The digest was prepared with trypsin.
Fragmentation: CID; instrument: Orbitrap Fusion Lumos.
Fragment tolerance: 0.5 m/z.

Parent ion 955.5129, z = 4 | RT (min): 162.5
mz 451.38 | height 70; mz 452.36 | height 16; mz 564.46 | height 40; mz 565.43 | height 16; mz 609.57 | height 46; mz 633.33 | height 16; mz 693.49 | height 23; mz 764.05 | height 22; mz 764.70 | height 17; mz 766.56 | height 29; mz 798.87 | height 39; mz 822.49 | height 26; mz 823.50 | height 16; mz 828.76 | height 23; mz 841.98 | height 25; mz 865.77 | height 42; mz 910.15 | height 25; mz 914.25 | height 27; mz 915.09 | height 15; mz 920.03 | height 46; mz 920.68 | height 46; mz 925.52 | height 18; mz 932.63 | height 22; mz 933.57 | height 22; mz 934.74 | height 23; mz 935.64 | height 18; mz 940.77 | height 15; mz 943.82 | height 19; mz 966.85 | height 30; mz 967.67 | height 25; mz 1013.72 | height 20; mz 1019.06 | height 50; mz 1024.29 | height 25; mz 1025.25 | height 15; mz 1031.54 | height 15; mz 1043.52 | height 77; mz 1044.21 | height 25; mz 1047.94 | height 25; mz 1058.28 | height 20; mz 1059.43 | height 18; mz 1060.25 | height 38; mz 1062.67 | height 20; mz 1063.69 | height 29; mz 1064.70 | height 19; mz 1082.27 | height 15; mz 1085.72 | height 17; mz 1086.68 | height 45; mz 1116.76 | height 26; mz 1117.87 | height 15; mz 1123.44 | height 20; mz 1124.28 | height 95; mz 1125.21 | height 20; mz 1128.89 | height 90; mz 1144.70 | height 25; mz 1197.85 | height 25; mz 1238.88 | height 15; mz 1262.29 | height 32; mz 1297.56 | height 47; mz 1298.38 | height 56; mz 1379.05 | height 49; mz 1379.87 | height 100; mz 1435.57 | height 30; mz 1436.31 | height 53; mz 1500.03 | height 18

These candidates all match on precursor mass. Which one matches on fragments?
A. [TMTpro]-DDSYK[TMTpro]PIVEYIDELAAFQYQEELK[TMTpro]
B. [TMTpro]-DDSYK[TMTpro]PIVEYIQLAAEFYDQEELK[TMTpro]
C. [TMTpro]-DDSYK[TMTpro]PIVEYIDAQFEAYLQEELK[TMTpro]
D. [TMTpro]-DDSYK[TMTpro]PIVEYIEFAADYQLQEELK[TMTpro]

Result: C, [TMTpro]-DDSYK[TMTpro]PIVEYIDAQFEAYLQEELK[TMTpro].

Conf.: confident
Annotation: y1 451.38; y1 iso1 452.36; y2 564.46; y2 iso1 565.43; b5^2 609.57; y3 693.49; b8^2 764.05; y4 822.49; y4 iso1 823.50; b9^2 828.76; b10^2 910.15; y5-H2O 932.63; y5-NH3 933.57; b11^2 966.85; b12^2 1024.29; y6 1063.69; y6 iso1 1064.70; b17^2 1297.56; b18^2 1379.05; b19^2 1435.57